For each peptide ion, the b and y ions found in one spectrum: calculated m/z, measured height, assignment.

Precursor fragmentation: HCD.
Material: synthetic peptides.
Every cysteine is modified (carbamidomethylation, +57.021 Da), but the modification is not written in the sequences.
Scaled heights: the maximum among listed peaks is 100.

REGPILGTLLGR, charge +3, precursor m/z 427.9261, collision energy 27
175.119 (3.0) = y1; 220.616 (8.0) = b4^2; 229.658 (3.0) = y4^2; 232.140 (13.0) = y2; 280.182 (1.0) = y5^2; 333.700 (2.0) = b6^2; 343.172 (39.0) = b3; 345.224 (36.0) = y3;
362.211 (1.0) = b7^2; 412.735 (1.0) = b8^2; 440.225 (11.0) = b4; 458.309 (20.0) = y4; 553.309 (100.0) = b5; 559.356 (15.0) = y5; 616.378 (60.0) = y6; 666.393 (14.0) = b6;
723.415 (10.0) = b7; 729.462 (11.0) = y7; 824.462 (5.0) = b8; 937.547 (2.0) = b9

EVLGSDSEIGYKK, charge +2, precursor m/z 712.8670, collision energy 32
147.113 (8.0) = y1; 229.118 (62.0) = b2; 275.208 (13.0) = y2; 342.202 (5.0) = b3; 399.224 (2.0) = b4; 412.729 (2.0) = y7^2; 438.271 (6.0) = y3; 470.243 (2.0) = y8^2;
495.293 (33.0) = y4; 513.759 (11.0) = y9^2; 542.269 (29.0) = y10^2; 598.812 (69.0) = y11^2; 608.377 (17.0) = y5; 648.346 (5.0) = y12^2; 737.419 (6.0) = y6; 824.451 (26.0) = y7;
939.478 (21.0) = y8; 1026.510 (27.0) = y9; 1083.532 (100.0) = y10; 1196.616 (56.0) = y11

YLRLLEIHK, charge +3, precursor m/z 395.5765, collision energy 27
147.113 (13.0) = y1; 199.132 (3.0) = y3^2; 217.132 (3.0) = b3^2; 273.674 (2.0) = b4^2; 277.155 (2.0) = b2; 284.172 (17.0) = y2; 397.256 (14.0) = y3; 433.256 (9.0) = b3;
454.787 (25.0) = y7^2; 511.329 (100.0) = y8^2; 526.298 (20.0) = y4; 546.340 (11.0) = b4; 639.382 (3.0) = y5; 659.424 (6.0) = b5; 752.466 (1.0) = y6; 788.466 (11.0) = b6;
901.551 (5.0) = b7

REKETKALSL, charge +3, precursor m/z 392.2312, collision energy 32
132.102 (100.0) = y1; 219.134 (46.0) = y2; 272.148 (12.0) = b4^2; 286.151 (24.0) = b2; 322.672 (3.0) = b5^2; 386.719 (25.0) = b6^2; 414.246 (31.0) = b3; 422.238 (49.0) = b7^2;
478.780 (22.0) = b8^2; 522.296 (21.0) = b9^2; 531.350 (5.0) = y5; 543.289 (18.0) = b4; 632.398 (3.0) = y6; 644.336 (16.0) = b5; 772.431 (19.0) = b6; 843.468 (11.0) = b7

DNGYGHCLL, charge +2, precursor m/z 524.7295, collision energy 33
132.102 (100.0) = y1; 230.077 (82.0) = b2; 245.186 (23.0) = y2; 287.099 (38.0) = b3; 322.625 (3.0) = b6^2; 381.684 (4.0) = y6^2; 402.640 (2.0) = b7^2; 405.217 (17.0) = y3;
410.195 (6.0) = y7^2; 542.276 (17.0) = y4; 599.297 (47.0) = y5; 644.242 (9.0) = b6; 762.360 (14.0) = y6; 804.273 (15.0) = b7; 819.382 (44.0) = y7; 917.357 (10.0) = b8